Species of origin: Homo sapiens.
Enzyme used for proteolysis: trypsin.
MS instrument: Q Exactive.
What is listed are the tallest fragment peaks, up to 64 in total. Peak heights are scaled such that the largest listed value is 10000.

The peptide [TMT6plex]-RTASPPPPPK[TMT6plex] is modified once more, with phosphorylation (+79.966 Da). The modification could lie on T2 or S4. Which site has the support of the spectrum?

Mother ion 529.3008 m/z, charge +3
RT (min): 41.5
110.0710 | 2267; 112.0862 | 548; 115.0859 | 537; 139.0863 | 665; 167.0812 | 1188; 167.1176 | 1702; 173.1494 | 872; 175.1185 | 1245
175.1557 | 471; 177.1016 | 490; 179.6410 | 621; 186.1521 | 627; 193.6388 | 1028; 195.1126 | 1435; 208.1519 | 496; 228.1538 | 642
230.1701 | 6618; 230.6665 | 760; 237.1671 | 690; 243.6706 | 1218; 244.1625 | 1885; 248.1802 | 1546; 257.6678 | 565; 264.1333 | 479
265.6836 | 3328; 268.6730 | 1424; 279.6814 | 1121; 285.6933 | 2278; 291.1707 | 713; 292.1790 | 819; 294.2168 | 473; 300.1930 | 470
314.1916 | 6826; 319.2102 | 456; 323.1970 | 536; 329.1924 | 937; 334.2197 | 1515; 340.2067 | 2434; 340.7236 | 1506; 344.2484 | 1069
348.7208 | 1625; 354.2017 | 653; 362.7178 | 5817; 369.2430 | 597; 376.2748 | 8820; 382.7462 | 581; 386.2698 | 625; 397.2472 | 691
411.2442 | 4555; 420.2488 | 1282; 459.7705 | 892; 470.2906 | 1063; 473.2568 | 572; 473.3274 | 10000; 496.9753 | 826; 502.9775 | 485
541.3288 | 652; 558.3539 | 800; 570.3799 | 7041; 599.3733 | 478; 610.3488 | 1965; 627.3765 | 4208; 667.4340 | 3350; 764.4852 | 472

Placement on S4 fits b2++ at 244.1625, b3++ at 279.6814 and b3 at 558.3539; placement on T2 does not. The location is S4: [TMT6plex]-RTAS[Phospho]PPPPPK[TMT6plex].

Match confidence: confident, 99%
What each peak is: 376.2748 = y1 +K[TMT6plex], 473.3274 = y2 +P, 237.1671 = y2++, 570.3799 = y3 +P, 285.6933 = y3++, 667.4340 = y4 +P, 334.2197 = y4++, 764.4852 = y5 +P, 382.7462 = y5++, 386.2698 = b1 +[TMT6plex]-R, 193.6388 = b1++, 244.1625 = b2++ +T, 558.3539 = b3 +A, 279.6814 = b3++, 470.2906 = b2-NH3, 541.3288 = b3-NH3, 627.3765 = b4-H3PO4, 314.1916 = b4-H3PO4++, 362.7178 = b5-H3PO4++, 411.2442 = b6-H3PO4++, 459.7705 = b7-H3PO4++, 167.1176 = internal-PP-CO, 195.1126 = internal-PP, 112.0862 = imm(R-NH3), 230.1701 = tag ion